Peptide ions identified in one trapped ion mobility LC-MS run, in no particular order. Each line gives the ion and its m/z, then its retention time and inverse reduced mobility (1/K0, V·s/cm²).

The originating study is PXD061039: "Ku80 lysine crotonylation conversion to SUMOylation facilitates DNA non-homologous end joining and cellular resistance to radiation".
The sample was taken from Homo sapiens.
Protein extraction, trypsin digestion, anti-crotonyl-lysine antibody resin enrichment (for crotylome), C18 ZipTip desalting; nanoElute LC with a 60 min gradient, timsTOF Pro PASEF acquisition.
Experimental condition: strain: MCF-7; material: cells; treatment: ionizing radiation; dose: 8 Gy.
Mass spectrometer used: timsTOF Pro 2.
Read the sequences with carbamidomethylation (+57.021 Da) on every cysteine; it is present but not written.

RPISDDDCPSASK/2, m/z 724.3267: 4.3 min, 1/K0 0.986
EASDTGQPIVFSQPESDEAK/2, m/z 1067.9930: 31.1 min, 1/K0 1.189
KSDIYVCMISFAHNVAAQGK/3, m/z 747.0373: 55.7 min, 1/K0 1.008
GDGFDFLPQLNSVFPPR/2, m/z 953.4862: 82.9 min, 1/K0 1.135
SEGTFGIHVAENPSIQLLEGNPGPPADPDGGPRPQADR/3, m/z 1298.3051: 56.5 min, 1/K0 1.138
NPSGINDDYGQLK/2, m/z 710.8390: 19.1 min, 1/K0 0.990
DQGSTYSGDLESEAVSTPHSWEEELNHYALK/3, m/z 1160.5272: 64.4 min, 1/K0 1.129
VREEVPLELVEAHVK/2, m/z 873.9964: 38.7 min, 1/K0 1.128
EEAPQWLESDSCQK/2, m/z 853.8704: 27.2 min, 1/K0 1.060
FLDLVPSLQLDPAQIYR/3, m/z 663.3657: 82.4 min, 1/K0 0.865
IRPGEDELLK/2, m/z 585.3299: 14.6 min, 1/K0 0.901
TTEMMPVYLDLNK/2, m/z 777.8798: 55.7 min, 1/K0 1.036
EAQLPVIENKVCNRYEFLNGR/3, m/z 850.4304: 48.3 min, 1/K0 0.995
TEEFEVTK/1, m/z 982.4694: 11.0 min, 1/K0 1.147
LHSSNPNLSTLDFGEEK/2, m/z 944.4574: 31.6 min, 1/K0 1.148
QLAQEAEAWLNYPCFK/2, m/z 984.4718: 69.1 min, 1/K0 1.179
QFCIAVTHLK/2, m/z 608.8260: 27.4 min, 1/K0 0.965
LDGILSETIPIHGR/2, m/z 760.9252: 45.0 min, 1/K0 1.060
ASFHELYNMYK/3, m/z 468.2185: 29.9 min, 1/K0 0.772
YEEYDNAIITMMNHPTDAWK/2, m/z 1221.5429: 64.8 min, 1/K0 1.294
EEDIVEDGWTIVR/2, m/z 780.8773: 56.7 min, 1/K0 1.032
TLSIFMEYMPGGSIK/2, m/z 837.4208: 73.2 min, 1/K0 1.093
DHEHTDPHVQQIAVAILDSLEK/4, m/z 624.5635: 73.8 min, 1/K0 0.894
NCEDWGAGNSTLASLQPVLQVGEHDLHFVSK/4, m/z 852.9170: 76.8 min, 1/K0 1.067
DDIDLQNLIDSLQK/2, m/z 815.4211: 79.9 min, 1/K0 1.072
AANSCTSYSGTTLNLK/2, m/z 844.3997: 22.2 min, 1/K0 1.099
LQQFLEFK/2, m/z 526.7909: 41.6 min, 1/K0 0.862
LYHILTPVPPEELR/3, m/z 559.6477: 46.4 min, 1/K0 0.832
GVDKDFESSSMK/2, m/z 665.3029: 8.9 min, 1/K0 0.970
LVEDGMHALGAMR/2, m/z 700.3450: 28.8 min, 1/K0 1.026
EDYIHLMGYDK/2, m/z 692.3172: 36.6 min, 1/K0 0.999
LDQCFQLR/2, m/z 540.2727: 24.2 min, 1/K0 0.880
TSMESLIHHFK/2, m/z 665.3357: 25.5 min, 1/K0 0.993
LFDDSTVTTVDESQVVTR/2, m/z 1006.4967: 45.8 min, 1/K0 1.179
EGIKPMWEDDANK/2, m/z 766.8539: 22.6 min, 1/K0 1.037
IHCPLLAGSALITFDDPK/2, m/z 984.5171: 60.9 min, 1/K0 1.262
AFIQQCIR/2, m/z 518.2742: 18.7 min, 1/K0 0.853
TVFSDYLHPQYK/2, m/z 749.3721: 36.2 min, 1/K0 1.079
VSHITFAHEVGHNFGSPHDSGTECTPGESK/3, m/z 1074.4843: 16.6 min, 1/K0 1.135
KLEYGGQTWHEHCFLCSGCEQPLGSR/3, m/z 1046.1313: 32.4 min, 1/K0 1.047
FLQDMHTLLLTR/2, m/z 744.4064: 51.3 min, 1/K0 1.061
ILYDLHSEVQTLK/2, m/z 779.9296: 38.2 min, 1/K0 1.096
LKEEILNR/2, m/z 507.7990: 8.9 min, 1/K0 0.856
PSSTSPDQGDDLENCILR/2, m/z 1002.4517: 38.2 min, 1/K0 1.141
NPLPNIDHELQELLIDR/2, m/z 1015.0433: 77.3 min, 1/K0 1.232
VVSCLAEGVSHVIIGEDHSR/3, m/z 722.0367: 40.5 min, 1/K0 1.004
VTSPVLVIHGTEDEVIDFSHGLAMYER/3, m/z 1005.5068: 77.7 min, 1/K0 1.125
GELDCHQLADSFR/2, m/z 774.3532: 27.2 min, 1/K0 1.029
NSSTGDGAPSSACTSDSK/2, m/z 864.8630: 0.1 min, 1/K0 1.059
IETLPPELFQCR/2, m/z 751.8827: 53.2 min, 1/K0 1.021
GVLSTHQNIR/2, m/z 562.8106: 6.8 min, 1/K0 0.927
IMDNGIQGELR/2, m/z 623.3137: 25.6 min, 1/K0 0.930
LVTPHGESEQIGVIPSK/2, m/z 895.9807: 26.4 min, 1/K0 1.133
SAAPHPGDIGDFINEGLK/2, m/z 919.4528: 48.2 min, 1/K0 1.123
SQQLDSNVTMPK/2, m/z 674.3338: 17.9 min, 1/K0 0.951
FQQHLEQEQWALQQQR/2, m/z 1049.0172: 26.6 min, 1/K0 1.173
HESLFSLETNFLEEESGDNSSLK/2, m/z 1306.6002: 71.0 min, 1/K0 1.331
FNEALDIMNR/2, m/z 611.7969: 38.5 min, 1/K0 0.927